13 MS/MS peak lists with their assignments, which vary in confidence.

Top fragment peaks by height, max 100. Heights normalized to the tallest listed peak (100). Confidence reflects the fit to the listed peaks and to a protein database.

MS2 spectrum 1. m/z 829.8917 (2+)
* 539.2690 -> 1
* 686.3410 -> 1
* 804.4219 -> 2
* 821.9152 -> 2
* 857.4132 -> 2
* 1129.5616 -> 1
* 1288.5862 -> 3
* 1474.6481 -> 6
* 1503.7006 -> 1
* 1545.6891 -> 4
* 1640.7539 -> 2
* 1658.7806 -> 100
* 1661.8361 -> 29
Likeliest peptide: LAGEC[Carbamidomethyl]GGK[hydroxyisobutyryl]NFHFVH [0.40]; else something else [0.60]
Identified fragments: y4 at 539.2690, y5 at 686.3410, y10 at 1288.5862, y12 at 1474.6481, b13 at 1503.7006, y13 at 1545.6891, prec at 1658.7806

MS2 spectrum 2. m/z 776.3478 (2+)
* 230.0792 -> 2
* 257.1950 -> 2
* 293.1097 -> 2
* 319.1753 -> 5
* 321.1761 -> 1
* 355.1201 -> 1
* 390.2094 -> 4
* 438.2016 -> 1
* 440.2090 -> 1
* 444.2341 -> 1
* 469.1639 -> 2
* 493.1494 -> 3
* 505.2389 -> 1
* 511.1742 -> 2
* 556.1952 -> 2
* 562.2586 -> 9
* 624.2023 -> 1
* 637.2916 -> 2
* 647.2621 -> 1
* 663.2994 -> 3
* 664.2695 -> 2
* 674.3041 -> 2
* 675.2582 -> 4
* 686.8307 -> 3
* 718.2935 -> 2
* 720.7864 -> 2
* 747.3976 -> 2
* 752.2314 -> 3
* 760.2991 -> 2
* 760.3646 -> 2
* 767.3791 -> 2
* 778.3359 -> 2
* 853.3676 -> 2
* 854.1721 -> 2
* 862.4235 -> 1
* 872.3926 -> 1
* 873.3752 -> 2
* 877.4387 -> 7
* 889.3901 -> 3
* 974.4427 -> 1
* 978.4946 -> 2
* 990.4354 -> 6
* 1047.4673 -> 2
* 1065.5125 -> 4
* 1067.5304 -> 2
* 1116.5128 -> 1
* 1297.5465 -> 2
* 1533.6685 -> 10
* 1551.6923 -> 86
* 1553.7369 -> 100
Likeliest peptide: unidentified

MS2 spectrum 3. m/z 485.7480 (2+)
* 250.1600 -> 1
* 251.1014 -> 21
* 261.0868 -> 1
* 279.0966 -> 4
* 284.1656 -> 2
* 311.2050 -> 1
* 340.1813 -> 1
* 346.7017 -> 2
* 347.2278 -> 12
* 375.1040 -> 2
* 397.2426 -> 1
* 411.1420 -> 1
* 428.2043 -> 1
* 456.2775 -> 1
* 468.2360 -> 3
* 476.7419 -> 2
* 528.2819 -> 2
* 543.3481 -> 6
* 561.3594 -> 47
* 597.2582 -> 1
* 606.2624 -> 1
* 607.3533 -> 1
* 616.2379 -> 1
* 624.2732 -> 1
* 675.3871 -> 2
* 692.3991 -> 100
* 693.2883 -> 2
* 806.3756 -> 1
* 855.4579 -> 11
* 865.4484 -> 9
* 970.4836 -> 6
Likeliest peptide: DYMK[hydroxyisobutyryl]SLK [0.90]
Precursor error: -2.7 ppm
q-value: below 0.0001
Residues the ladder does not order: S5-K7
Identified fragments: a2 at 251.1014, b2-H2O at 261.0868, b2 at 279.0966, y5++ at 346.7017, y3 at 347.2278, prec-H2O++ at 476.7419, y4-H2O at 543.3481, y4 at 561.3594, b4-H2O at 606.2624, b4 at 624.2732, y5 at 692.3991, b5-H2O at 693.2883, b6-H2O at 806.3756, y6 at 855.4579, prec at 970.4836

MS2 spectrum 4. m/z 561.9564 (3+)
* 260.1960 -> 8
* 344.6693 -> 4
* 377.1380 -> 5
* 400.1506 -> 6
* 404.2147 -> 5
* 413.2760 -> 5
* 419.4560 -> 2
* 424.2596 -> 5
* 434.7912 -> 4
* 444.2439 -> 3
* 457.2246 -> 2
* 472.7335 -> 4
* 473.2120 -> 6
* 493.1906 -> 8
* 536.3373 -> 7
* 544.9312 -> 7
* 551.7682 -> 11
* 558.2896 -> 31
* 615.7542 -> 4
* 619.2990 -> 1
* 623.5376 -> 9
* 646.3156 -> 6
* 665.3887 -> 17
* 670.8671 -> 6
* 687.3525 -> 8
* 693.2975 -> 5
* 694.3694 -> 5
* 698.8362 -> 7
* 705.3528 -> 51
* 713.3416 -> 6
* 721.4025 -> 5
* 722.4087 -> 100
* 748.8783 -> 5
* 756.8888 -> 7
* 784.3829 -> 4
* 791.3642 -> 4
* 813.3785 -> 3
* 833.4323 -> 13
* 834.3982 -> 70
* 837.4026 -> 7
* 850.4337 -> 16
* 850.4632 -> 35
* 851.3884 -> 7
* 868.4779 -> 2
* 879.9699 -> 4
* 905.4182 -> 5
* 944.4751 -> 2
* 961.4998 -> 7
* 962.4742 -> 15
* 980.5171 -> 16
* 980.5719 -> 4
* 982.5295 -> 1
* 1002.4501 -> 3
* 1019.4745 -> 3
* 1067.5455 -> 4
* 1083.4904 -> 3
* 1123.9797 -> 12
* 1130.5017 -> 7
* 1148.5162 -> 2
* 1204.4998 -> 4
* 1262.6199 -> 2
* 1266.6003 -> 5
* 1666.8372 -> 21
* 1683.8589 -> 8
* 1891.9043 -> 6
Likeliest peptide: KK[Lactyl]NDFEQGELYLK [0.40]; else K[Lactyl]KNDFEQGELYLK [0.30]; else something else [0.30]
The doubt is over which residue is modified.
Identified fragments (top candidate): y2 at 260.1960, b5-NH3++ at 344.6693, b7-H2O++ at 472.7335, b7-NH3++ at 473.2120, y4 at 536.3373, b4 at 558.2896, y5 at 665.3887, b5-H2O at 687.3525, b5 at 705.3528, y6 at 722.4087, y7-NH3 at 833.4323, b6 at 834.3982, y7 at 850.4632, y8-H2O at 961.4998, b8-NH3 at 1002.4501, b8 at 1019.4745, b9-H2O at 1130.5017, b9 at 1148.5162, prec at 1683.8589

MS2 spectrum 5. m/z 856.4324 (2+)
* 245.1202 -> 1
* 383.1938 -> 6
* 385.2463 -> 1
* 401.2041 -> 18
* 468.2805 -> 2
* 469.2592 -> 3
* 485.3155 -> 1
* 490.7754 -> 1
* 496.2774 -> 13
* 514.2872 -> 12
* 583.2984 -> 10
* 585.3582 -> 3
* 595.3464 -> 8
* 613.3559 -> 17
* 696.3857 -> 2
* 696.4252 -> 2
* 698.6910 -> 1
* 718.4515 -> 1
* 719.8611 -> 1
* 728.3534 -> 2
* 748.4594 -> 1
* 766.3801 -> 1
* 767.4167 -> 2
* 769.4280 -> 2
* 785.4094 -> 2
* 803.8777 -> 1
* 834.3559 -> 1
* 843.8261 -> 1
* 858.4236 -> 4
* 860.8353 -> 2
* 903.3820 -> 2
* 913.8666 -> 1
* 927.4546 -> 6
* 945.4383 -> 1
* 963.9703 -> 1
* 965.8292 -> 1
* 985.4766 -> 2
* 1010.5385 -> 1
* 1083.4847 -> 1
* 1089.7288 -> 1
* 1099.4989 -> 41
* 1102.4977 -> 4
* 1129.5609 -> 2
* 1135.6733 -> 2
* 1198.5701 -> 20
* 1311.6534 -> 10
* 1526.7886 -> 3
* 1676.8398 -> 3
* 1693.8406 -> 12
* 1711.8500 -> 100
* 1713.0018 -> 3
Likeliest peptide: EGK[hydroxyisobutyryl]LVN[Deamidated]GC[Carbamidomethyl]ALNFFR [0.90]
Precursor error: +6.0 ppm
Residues the ladder does not order: E1-K3, N6-G7, F12-R14
Identified fragments: b3-H2O at 383.1938, int. GK[hydroxyisobutyryl]L at 385.2463, b3 at 401.2041, y3 at 469.2592, b4-H2O at 496.2774, b4 at 514.2872, y4 at 583.2984, a5 at 585.3582, b5-H2O at 595.3464, b5 at 613.3559, y5 at 696.3857, y6 at 767.4167, b7 at 785.4094, y7 at 927.4546, b8 at 945.4383, y9 at 1099.4989, b10 at 1129.5609, y10 at 1198.5701, y11 at 1311.6534, prec at 1711.8500

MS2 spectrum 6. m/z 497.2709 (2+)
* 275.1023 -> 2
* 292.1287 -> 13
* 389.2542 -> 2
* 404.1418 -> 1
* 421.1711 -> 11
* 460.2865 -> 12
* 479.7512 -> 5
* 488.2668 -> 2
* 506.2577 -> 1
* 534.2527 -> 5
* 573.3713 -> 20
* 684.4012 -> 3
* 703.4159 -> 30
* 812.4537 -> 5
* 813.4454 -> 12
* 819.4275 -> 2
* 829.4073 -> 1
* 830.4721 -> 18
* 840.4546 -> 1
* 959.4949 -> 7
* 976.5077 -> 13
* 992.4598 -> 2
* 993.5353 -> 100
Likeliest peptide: YQEIAK[hydroxyisobutyryl]R [0.90]
Precursor error: -1.9 ppm
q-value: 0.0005
Residues the ladder does not order: none
Identified fragments: b2-NH3 at 275.1023, b2 at 292.1287, y2 at 389.2542, b3-NH3 at 404.1418, b3 at 421.1711, y3 at 460.2865, prec-H2O++ at 488.2668, a4 at 506.2577, b4 at 534.2527, y4 at 573.3713, y5-H2O at 684.4012, y6-H2O at 812.4537, y6-NH3 at 813.4454, b6 at 819.4275, y6 at 830.4721, prec at 993.5353

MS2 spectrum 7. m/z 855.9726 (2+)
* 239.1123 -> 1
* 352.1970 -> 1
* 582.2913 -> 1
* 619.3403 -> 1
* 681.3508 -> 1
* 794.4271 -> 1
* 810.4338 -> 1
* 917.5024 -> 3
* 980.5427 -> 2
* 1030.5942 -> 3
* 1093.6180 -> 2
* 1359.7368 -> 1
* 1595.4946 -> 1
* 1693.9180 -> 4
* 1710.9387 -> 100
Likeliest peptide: THIETVINALK[hydroxyisobutyryl]TER [0.40]; else something else [0.60]
Identified fragments: b2 at 239.1123, b3 at 352.1970, b5 at 582.2913, y4 at 619.3403, b6 at 681.3508, b7 at 794.4271, y7 at 917.5024, y8 at 1030.5942, y11 at 1359.7368, prec at 1710.9387

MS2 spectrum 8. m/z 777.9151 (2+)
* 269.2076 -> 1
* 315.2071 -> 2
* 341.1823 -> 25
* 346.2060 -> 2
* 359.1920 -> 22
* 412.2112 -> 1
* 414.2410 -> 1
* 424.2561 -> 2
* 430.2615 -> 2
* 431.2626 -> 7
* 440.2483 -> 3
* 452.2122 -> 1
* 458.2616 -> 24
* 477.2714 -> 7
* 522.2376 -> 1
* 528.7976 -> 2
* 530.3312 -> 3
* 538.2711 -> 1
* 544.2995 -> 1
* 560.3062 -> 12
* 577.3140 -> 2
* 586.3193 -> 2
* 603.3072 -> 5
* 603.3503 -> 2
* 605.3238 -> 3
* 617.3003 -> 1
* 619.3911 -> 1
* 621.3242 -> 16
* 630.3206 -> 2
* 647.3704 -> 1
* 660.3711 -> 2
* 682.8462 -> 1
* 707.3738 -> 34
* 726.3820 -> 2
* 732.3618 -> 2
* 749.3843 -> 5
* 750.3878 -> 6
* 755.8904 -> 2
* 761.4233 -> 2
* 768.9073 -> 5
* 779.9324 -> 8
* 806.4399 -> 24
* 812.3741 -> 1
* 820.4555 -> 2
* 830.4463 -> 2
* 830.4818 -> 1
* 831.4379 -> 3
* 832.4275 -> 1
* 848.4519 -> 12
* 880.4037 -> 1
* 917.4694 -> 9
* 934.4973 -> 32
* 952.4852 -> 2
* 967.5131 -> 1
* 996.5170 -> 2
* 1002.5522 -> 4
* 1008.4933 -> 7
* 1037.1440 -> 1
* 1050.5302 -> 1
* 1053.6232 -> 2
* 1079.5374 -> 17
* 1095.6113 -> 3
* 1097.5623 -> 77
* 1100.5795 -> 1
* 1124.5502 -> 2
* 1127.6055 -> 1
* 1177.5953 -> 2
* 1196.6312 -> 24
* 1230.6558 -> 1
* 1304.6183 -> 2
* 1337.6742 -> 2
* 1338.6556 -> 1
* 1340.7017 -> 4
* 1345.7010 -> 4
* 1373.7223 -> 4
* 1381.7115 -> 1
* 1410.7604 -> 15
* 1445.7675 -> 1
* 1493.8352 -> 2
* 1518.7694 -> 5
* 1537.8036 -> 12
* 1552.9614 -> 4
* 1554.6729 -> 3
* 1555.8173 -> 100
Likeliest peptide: GSK[hydroxyisobutyryl]VYQVFENVAK [0.90]
Precursor error: +4.3 ppm
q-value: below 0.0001
Residues the ladder does not order: G1-S2, N10-V11, A12-K13
Identified fragments: b3-H2O at 341.1823, b3 at 359.1920, y4 at 431.2626, b4-H2O at 440.2483, b4 at 458.2616, int. K[hydroxyisobutyryl]VY at 477.2714, y5 at 560.3062, b5-H2O at 603.3072, b5 at 621.3242, y6 at 707.3738, b6-NH3 at 732.3618, b6 at 749.3843, prec-H2O++ at 768.9073, y7 at 806.4399, a7 at 820.4555, b7-H2O at 830.4463, b7 at 848.4519, y8-NH3 at 917.4694, y8 at 934.4973, y9 at 1097.5623, b9 at 1124.5502, y10 at 1196.6312, b11 at 1337.6742, y11 at 1410.7604

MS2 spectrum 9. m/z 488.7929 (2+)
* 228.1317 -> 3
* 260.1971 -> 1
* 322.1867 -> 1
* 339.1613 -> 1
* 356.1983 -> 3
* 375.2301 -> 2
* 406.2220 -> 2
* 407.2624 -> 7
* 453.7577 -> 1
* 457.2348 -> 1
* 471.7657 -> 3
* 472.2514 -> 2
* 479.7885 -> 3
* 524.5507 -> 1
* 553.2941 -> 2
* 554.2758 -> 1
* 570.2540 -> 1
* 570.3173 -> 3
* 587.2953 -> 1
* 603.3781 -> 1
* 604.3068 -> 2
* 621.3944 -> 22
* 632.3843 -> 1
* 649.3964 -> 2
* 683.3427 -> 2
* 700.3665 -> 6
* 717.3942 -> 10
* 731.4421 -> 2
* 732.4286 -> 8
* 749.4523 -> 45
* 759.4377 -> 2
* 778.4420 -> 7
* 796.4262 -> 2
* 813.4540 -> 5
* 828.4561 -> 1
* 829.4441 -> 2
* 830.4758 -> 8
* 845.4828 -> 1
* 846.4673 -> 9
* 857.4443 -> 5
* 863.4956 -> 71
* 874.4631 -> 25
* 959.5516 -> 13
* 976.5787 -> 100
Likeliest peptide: LNQK[hydroxyisobutyryl]FIK [0.90]
Precursor error: -4.2 ppm
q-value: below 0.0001
Residues the ladder does not order: none
Identified fragments: b2 at 228.1317, y2 at 260.1971, b3-NH3 at 339.1613, b3 at 356.1983, y5++ at 375.2301, y3 at 407.2624, prec-H2O++ at 479.7885, b4-NH3 at 553.2941, b4 at 570.3173, int. NQK[hydroxyisobutyryl]F at 604.3068, y4 at 621.3944, b5-NH3 at 700.3665, b5 at 717.3942, y5-NH3 at 732.4286, y5 at 749.4523, b6-NH3 at 813.4540, b6 at 830.4758, y6-NH3 at 846.4673, y6 at 863.4956, prec at 976.5787

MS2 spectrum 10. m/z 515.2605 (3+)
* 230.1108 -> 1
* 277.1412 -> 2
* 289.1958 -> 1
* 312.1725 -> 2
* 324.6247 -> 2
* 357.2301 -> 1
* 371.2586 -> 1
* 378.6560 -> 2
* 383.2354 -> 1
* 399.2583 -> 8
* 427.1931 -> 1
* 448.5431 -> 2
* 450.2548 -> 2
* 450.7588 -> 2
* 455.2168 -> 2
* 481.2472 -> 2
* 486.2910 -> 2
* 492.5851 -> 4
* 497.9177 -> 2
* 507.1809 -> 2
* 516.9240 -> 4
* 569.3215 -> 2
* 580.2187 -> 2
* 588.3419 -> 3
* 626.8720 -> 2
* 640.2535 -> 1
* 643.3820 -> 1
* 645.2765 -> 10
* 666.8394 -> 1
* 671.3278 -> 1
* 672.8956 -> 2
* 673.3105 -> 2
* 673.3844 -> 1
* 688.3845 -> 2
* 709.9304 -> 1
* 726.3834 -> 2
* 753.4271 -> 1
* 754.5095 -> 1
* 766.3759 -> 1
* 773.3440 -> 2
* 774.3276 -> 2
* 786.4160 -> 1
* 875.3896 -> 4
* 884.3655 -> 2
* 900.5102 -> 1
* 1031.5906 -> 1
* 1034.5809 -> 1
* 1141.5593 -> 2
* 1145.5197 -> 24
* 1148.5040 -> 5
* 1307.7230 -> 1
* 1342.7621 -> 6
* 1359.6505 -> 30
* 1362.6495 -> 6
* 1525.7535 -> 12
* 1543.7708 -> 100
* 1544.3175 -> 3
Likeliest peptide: ALK[hydroxyisobutyryl]IMQQMSDHR [0.90]
Precursor error: -3.2 ppm
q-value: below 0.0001
Residues the ladder does not order: A1-L2, I4-M5, M8-D10, H11-R12
Identified fragments: y2 at 312.1725, a3 at 371.2586, y6-NH3++ at 378.6560, b3 at 399.2583, b7++ at 450.2548, b7++ iso1 at 450.7588, b5 at 643.3820, y5 at 645.2765, y10-H2O++ at 671.3278, b6-H2O at 753.4271, y6 at 773.3440, y7-NH3 at 884.3655, y9 at 1145.5197, y10 at 1359.6505, prec at 1543.7708

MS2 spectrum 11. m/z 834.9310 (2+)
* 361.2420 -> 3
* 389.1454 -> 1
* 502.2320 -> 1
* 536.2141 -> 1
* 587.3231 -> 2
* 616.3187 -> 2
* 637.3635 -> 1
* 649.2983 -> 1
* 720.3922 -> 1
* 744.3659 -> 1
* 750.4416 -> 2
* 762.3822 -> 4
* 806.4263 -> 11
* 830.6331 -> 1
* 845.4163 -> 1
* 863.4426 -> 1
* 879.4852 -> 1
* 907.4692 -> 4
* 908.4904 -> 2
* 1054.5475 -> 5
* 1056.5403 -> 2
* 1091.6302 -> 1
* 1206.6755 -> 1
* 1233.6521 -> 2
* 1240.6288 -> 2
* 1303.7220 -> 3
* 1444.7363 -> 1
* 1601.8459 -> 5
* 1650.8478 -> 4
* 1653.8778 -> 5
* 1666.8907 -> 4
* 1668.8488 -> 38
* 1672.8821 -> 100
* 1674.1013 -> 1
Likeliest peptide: LLDSWFTSTQEK[hydroxyisobutyryl]K [0.35]; else LLDSWFTSTQEKK[hydroxyisobutyryl] [0.05]; else something else [0.60]
The doubt is over which residue is modified.
Identified fragments (top candidate): y2 at 361.2420, b6-H2O at 744.3659, b6 at 762.3822, y6 at 806.4263, b7-H2O at 845.4163, b7 at 863.4426, y7 at 907.4692, y8 at 1054.5475, y9 at 1240.6288, prec at 1668.8488

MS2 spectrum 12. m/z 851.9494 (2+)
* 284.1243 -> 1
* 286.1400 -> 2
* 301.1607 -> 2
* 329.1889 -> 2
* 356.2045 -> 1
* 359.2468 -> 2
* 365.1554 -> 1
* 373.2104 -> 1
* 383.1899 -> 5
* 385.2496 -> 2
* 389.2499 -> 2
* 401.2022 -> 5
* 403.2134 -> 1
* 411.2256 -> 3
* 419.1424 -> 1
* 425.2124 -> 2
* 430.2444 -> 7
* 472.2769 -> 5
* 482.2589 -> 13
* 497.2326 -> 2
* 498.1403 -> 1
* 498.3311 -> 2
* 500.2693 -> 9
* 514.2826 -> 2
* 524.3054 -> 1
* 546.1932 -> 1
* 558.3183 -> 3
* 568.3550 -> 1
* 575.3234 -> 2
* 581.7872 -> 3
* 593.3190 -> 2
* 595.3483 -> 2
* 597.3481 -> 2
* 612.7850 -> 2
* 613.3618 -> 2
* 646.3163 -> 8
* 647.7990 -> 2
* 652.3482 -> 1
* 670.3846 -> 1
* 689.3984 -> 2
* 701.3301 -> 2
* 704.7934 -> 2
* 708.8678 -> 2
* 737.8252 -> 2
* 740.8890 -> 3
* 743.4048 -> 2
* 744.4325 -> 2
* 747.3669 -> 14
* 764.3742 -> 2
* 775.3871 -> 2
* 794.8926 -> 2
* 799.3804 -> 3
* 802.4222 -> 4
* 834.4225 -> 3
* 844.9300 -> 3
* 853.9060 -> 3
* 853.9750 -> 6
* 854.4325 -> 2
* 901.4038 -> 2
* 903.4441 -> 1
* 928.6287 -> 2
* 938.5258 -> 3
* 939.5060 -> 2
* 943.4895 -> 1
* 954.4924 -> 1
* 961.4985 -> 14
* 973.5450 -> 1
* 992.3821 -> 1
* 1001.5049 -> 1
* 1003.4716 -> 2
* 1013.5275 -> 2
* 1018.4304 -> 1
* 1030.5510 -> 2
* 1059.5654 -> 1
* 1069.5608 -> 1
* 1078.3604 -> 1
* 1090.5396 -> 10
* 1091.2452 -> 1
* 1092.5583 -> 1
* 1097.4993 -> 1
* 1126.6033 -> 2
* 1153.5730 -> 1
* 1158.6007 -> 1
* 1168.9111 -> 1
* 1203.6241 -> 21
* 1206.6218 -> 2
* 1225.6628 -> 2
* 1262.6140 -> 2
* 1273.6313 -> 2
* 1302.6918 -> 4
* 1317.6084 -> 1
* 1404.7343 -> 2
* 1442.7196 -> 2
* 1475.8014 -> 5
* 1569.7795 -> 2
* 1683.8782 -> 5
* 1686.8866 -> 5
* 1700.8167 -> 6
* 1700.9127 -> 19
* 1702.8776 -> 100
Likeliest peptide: VEATVIEK[hydroxyisobutyryl]TESWPK [0.90]
Precursor error: +1.0 ppm
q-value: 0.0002
Residues the ladder does not order: V1-T4, E10-S11, W12-K14
Identified fragments: a4 at 373.2104, b4-H2O at 383.1899, b4 at 401.2022, y3 at 430.2444, a5 at 472.2769, b5-H2O at 482.2589, b5 at 500.2693, b6-H2O at 595.3483, y5 at 646.3163, y6 at 747.3669, b8-H2O at 938.5258, b8-NH3 at 939.5060, y7-H2O at 943.4895, y7 at 961.4985, y8 at 1090.5396, y9 at 1203.6241, y10 at 1302.6918, prec at 1702.8776

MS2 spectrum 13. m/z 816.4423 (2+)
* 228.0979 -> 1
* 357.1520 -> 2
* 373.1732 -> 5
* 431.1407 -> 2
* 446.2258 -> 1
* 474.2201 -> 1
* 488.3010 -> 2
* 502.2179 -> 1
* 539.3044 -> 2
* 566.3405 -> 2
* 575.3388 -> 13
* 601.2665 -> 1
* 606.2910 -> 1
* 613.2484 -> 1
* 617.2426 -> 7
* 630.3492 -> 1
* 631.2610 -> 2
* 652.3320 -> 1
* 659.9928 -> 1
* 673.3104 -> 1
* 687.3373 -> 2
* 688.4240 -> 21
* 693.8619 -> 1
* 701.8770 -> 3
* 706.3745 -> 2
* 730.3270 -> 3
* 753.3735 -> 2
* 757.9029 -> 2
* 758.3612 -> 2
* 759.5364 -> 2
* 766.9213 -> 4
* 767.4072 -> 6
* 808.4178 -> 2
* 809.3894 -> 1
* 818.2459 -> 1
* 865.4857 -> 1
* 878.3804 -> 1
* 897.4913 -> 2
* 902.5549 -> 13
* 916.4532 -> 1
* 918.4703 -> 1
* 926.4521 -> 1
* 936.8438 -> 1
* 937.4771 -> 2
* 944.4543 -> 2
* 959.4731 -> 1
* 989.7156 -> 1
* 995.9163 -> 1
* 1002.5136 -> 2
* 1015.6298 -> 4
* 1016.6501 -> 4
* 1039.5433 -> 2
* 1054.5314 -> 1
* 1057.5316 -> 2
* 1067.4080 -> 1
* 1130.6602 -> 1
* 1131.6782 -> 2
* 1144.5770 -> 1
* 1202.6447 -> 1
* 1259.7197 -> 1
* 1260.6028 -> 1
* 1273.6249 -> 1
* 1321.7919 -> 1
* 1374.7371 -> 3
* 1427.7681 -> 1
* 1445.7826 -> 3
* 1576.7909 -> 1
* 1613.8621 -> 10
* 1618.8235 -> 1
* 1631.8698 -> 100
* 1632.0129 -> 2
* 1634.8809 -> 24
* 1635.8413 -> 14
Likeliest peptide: VSADEDLK[hydroxyisobutyryl]LSDLLK [0.90]
Precursor error: +2.2 ppm
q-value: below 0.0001
Residues the ladder does not order: D11-K14
Identified fragments: b4 at 373.1732, int. ADED at 431.1407, a5 at 474.2201, y4 at 488.3010, b5 at 502.2179, y5 at 575.3388, b6 at 617.2426, y10++ at 630.3492, y6 at 688.4240, b7 at 730.3270, y13-H2O++ at 757.9029, y13++ at 766.9213, y7 at 902.5549, b8-H2O at 926.4521, b8 at 944.4543, y8 at 1015.6298, b9-H2O at 1039.5433, b9 at 1057.5316, y9 at 1130.6602, b10 at 1144.5770, y10 at 1259.7197, y11 at 1374.7371, y12-H2O at 1427.7681, y12 at 1445.7826, prec at 1631.8698

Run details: Sample from Mus musculus. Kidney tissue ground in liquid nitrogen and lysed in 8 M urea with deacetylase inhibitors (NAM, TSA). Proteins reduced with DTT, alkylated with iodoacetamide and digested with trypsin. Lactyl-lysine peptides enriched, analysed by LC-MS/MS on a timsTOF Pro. Protein cleavage by trypsin. For these measurements the instrument was timsTOF Pro. Fragment peaks have been charge-reduced to 1+ wherever their charge could be determined.